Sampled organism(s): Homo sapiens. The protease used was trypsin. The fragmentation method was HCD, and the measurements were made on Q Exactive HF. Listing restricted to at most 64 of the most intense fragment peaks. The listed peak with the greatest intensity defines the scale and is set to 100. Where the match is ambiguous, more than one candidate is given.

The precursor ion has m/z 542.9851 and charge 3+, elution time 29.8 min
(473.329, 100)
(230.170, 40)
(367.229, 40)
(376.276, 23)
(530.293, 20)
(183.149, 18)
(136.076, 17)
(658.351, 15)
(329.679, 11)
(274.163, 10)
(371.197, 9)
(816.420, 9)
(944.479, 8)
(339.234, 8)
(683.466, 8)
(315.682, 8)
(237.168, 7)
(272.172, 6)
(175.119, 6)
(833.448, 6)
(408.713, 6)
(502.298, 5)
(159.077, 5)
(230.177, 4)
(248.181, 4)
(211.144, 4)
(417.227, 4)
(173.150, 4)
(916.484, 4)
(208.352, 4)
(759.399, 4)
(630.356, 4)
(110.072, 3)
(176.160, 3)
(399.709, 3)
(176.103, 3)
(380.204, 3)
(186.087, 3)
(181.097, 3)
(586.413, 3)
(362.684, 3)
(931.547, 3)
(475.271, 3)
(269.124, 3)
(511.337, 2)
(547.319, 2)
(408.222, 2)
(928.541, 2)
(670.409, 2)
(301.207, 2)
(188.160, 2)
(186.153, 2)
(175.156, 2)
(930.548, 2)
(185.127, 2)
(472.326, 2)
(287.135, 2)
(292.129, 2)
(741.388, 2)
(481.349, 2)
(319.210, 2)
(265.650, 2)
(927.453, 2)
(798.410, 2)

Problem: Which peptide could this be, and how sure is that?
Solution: [TMT6plex]-HYQTGQPLPK[TMT6plex]
Posterior probability: 99%

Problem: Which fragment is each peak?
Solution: 110.072 H immonium; 136.076 Y immonium; 159.077 int TG; 183.149 int PL-CO; 186.087 int GQ; 211.144 int PL; 230.170 cleaved tag; 237.168 y2^2+; 265.650 b2^2+; 269.124 int QTG-H2O; 287.135 int QTG; 292.129 int YQ; 329.679 b3^2+; 339.234 a1; 367.229 b1; 371.197 b4-H2O^2+; 376.276 y1; 380.204 b4^2+; 399.709 b5-H2O^2+; 408.713 b5^2+; 473.329 y2; 502.298 a2; 530.293 b2; 586.413 y3; 630.356 a3; 658.351 b3; 683.466 y4; 741.388 b4-H2O; 759.399 b4; 798.410 b5-H2O; 816.420 b5; 916.484 a6; 927.453 b6-NH3; 944.479 b6

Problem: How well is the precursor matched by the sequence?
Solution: From the calculated m/z, 542.9838, an error of +2.4 ppm follows.

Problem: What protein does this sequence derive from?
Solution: Mitochondrial intermediate peptidase (MIPEP, Q99797), residues 546 to 555.

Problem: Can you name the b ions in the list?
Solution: b1, b2, b3, b4, b5 and b6.

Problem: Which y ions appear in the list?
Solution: y1, y2, y3 and y4.